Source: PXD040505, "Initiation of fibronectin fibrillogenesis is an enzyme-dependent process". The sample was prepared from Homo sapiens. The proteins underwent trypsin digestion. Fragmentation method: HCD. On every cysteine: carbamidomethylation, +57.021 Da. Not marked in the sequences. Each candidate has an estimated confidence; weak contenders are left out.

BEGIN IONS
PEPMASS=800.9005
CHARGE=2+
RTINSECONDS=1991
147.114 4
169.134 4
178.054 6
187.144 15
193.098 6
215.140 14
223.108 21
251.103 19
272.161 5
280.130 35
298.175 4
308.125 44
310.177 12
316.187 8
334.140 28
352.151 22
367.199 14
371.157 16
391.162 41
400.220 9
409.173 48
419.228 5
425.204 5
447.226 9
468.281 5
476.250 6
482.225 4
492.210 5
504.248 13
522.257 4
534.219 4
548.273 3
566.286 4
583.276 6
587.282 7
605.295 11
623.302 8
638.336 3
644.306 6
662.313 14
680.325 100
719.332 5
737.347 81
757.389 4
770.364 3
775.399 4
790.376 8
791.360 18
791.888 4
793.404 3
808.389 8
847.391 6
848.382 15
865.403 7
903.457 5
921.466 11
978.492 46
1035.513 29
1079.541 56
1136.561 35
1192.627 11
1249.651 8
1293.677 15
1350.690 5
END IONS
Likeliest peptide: no confident match